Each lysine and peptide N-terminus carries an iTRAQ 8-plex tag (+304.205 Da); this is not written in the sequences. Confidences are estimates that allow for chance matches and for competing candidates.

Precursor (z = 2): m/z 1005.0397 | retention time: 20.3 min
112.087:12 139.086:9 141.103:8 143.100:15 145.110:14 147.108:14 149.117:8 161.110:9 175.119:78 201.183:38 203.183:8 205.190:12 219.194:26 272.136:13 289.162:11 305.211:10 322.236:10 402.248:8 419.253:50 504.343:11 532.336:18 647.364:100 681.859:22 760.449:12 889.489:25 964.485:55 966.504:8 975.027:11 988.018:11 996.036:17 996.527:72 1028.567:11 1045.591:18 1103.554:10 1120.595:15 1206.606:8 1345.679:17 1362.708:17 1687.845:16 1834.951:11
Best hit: NLDIERPSYTNLNR (99%)
Error: +0.2 ppm
Intensity explained: 73%
Bonds covered: 9 of 13
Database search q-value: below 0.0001
Precursor neutral mass: 2008.065 Da
Residues the ladder does not order: P7-N11
Marked peaks: b3 647.364, y1 175.119, prec-NH3(2+) 996.527, y8 964.485, b1 419.253, b5 889.489, y11(2+) 681.859, b2 532.336, b6 1045.591, prec-H2O(2+) 996.036, y11 1362.708, y11-NH3 1345.679, y9 1120.595, y2-NH3 272.136, R-NH3 immonium 112.087, b4 760.449, y2 289.162, b13 1834.951, a2 504.343, b6-NH3 1028.567, y9-NH3 1103.554, cleaved tag 305.211, y3 402.248

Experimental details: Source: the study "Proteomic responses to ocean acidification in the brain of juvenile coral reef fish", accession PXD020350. The material is from Acanthochromis polyacanthus. Sample details: material: whole brain; time: juvenile, 5 weeks old; extract: protein, tryptic peptides, SCX fractionated; mixed channels: control and elevated CO2 (short-term, long-term, inter-generational) for sensitive and tolerant parental phenotypes. Peptides were generated by digestion with trypsin. Recorded on Q Exactive HF.